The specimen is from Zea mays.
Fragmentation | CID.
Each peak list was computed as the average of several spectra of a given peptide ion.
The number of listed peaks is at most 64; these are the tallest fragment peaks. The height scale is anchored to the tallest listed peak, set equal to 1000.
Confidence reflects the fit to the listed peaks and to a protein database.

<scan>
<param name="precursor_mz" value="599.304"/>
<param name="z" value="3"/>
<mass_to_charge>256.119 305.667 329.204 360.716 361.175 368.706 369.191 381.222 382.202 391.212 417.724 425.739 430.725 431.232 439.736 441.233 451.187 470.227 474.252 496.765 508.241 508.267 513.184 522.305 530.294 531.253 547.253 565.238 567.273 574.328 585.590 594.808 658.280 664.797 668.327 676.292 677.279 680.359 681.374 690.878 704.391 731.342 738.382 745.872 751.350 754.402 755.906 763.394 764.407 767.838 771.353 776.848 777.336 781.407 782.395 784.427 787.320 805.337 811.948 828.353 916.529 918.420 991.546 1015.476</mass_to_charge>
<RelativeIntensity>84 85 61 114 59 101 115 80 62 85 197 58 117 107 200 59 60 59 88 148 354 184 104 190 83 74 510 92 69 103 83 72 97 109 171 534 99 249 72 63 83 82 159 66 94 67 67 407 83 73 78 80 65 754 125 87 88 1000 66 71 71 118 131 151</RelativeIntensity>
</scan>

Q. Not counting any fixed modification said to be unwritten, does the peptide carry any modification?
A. No.

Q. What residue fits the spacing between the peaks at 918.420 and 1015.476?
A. Gap: 97.056 | Match: proline (P) | Residue mass: 97.053

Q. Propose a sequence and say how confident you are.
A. LASHISATPLEEWEGR
Assignment confidence: almost certain

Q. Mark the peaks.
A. 361.18 y3 | 547.25 y4 | 676.29 y5 | 805.34 y6 | 918.42 y7 | 1015.48 y8 | 508.24 y8++ | 522.31 b5 | 680.36 b7 | 781.41 b8 | 391.21 b8++ | 439.74 b9++ | 991.55 b10 | 658.28 y5-H2O | 787.32 y6-H2O | 451.19 y7-NH3++ | 763.39 b8-H2O | 382.20 b8-H2O++ | 430.73 b9-H2O++ | 441.23 internal TPLE | 431.23 b9-H2O++ iso1 | 764.41 b8-H2O iso1

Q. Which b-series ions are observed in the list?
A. b5, b7, b8, b9 and b10.